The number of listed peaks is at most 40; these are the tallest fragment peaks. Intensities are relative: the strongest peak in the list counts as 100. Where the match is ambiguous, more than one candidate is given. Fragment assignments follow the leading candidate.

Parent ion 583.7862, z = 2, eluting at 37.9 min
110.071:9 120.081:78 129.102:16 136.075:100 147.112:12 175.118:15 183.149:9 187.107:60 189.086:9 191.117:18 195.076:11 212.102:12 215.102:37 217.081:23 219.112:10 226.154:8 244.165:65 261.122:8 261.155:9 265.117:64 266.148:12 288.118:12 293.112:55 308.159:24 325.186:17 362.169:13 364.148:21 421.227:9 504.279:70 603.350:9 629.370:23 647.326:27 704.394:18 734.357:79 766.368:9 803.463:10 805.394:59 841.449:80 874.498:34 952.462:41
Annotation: 734.357 (y7); 120.081 (immonium F); 187.107 (a2); 805.394 (y8); 952.462 (y9); 215.102 (b2); 647.326 (y6); 175.118 (y1); 362.169 (b3)
Candidate: DVFASGC(cam)AIAR
Assignment confidence: 0.99
PTMs: carbamidomethylation on C7
Chemical formula: C49H79N15O16S
Theoretical neutral mass: 1165.5550 Da
Explained intensity: 34%
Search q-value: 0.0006
Protein match: Probable aminopeptidase NPEPL1 (LOC116306163, A0A6P8IY42)
Observed mass: 1165.558 Da

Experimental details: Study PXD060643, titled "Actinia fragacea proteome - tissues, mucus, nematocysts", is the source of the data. Source species: Actinia fragacea. Protease used: trypsin. The instrument was Q Exactive HF.